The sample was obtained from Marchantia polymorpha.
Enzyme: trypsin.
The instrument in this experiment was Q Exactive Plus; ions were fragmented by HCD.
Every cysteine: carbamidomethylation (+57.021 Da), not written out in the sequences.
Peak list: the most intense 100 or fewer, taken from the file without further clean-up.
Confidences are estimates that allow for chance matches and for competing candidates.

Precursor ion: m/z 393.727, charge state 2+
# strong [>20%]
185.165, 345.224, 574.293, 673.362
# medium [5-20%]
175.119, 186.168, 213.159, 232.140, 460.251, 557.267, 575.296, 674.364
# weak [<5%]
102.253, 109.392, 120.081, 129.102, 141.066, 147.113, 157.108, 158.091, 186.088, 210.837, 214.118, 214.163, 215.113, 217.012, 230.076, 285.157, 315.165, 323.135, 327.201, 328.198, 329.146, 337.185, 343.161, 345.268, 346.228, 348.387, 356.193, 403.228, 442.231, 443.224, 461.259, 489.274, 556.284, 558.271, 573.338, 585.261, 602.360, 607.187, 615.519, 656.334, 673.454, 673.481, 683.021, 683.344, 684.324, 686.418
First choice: LVNDIGR, 65%; IVNDIGR, 35%
I/L variants: identical fragment masses.
Measured neutral mass: 785.439 Da
What each peak is (top candidate): 175.119 = y1, 232.140 = y2, 345.224 = y3, 460.251 = y4, 574.293 = y5, 673.362 = y6, 337.185 = y6^2+, 213.159 = b2, 327.201 = b3, 442.231 = b4, 157.108 = y1-18, 158.091 = y1-17, 215.113 = y2-17, 328.198 = y3-17, 443.224 = y4-17, 556.284 = y5-18, 557.267 = y5-17, 656.334 = y6-17, 185.165 = a2, 214.118 = internal VN, 230.076 = internal ND, 329.146 = internal VND, 343.161 = internal NDI, 186.168 = a2 isotope, 214.163 = b2 isotope, 346.228 = y3 isotope, 461.259 = y4 isotope, 558.271 = y5-17 isotope, 575.296 = y5 isotope, 674.364 = y6 isotope